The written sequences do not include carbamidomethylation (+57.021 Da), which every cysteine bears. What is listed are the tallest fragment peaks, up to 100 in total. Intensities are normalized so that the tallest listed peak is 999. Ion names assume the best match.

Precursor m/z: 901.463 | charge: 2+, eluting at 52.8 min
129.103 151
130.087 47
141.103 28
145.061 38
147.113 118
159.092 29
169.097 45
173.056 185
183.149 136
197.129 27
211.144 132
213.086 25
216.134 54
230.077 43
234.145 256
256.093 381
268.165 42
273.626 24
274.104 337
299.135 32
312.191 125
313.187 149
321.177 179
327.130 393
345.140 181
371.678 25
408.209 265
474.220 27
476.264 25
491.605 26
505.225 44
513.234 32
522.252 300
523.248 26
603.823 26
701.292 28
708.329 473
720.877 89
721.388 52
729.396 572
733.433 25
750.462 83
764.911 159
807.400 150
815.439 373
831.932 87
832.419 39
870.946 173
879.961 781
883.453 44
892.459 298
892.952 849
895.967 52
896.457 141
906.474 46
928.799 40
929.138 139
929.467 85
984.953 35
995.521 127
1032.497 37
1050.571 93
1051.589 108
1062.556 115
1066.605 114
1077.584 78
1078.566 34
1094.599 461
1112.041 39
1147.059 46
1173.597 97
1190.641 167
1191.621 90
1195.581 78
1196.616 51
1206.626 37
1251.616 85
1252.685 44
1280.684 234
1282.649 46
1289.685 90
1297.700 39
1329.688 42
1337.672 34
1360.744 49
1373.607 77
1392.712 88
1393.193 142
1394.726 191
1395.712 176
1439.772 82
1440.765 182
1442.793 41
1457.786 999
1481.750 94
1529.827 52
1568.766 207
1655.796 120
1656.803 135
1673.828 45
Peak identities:
y1 +K	147.11
y2 +S	234.15
y3 +S	321.18
y4 +S	408.21
y5 +N	522.25
y6 +W	708.33
y7 +V	807.40
y8 +V	906.47
y9 +R	1062.56
y10 +Q	1190.64
y11 +V	1289.69
y12 +A	1360.74
y13 +P	1457.79
y13++	729.40
y14++ +A	764.91
y15++ +T	815.44
b1 +(carb)-E	173.06
b2 +T	274.10
b3 +A	345.14
b5 +PA	513.23
b8 +VQR	896.46
b9 +V	995.52
b10 +V	1094.60
b11 +W	1280.68
b12 +N	1394.73
b13 +S	1481.75
b14 +S	1568.77
b15 +S	1655.80
y1-H2O	129.10
y1-NH3	130.09
y2-H2O	216.13
y5-NH3	505.23
y10-NH3	1173.60
y13-H2O	1439.77
y13-NH3	1440.77
y13-NH3++	720.88
b2-H2O	256.09
b3-H2O	327.13
b10-NH3	1077.58
a1	145.06
a10	1066.61
a11	1252.69
precursor-H2O++	892.46
precursor-NH3++	892.95
int. AP-CO	141.10
int. AP	169.10
int. PAV	268.17
W immonium	159.09
b15 13C	1656.80
Ranked matches:
* (carb)-ETAPAVQRVVWNSSSK: 99%
PTMs: carbamylation on the N-terminus; Formula: C77H124N24O26; Monoisotopic mass: 1800.9119 Da; Matched intensity: 71%; Bonds covered: 15 of 15; From protein: MYND-type zinc finger-containing chromatin reader ZMYND8 (ZMYND8, Q9ULU4); Neutral mass: 1800.911 Da; Residues the ladder does not order: none

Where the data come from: The sample originates from Homo sapiens. Proteins were proteolysed with trypsin. Fragmentation used: HCD.